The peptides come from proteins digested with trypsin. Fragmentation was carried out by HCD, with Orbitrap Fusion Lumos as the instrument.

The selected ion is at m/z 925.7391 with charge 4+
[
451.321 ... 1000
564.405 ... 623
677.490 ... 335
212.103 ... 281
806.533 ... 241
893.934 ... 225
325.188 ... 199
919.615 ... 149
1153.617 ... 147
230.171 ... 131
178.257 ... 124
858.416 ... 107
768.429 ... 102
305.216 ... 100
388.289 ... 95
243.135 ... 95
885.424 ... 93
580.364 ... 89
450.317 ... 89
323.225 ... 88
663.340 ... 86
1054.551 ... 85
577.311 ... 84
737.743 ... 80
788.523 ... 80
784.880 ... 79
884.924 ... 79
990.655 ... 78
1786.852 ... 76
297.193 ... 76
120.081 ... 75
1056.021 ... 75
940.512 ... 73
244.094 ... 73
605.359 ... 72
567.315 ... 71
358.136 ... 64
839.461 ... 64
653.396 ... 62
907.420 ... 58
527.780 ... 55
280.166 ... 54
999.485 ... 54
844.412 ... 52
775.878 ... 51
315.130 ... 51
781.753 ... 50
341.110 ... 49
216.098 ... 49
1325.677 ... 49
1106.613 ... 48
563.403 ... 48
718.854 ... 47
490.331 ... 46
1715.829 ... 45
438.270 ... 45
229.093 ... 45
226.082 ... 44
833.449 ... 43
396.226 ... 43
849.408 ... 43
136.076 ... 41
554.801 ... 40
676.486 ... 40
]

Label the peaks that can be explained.
y1 (451.321) | y2 (564.405) | y3 (677.490) | internal PN (212.103) | y4 (806.533) | b15²⁺ (893.934) | internal PNI (325.188) | y5 (919.615) | b8 (1153.617) | b14²⁺ (858.416) | b4 (768.429) | tag ion (305.216) | internal LE (243.135) | b15-NH3²⁺ (885.424) | b10²⁺ (663.340) | b7 (1054.551) | b8²⁺ (577.311) | y4-H2O (788.523) | b13²⁺ (784.880) | b15-H2O²⁺ (884.924) | y6 (990.655) | b15 (1786.852) | imm. F (120.081) | b18²⁺ (1056.021) | b6 (940.512) | internal EN (244.094) | internal GK[+304.2071]D (605.359) | internal PNILE (567.315) | internal ENN (358.136) | b5 (839.461) | b3 (653.396) | b7²⁺ (527.780) | b17²⁺ (999.485) | b13-H2O²⁺ (775.878) | internal NEA (315.130) | internal TN (216.098) | b10 (1325.677) | b11-H2O²⁺ (718.854) | internal GK[+304.2071] (490.331) | b14 (1715.829) | internal PNIL (438.270) | internal NN (229.093) | internal EN-H2O (226.082) | internal APNI (396.226) | b14-H2O²⁺ (849.408) | imm. Y (136.076)

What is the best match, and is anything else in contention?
{"YGK[+304.2071]DATNVGDEGGFAPNILENNEALELLK[+304.2071]": 0.99}

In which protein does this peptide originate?
Beta-enolase (Eno3, P21550), residues 200 to 228.

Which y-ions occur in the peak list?
y1, y2, y3, y4, y5 and y6.

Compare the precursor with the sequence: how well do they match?
The computed m/z is 925.7395; the error is therefore -0.4 ppm.

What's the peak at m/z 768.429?
Ion b4 is the peak at m/z 768.429: the first 4 residues (YGKD), charge 1+.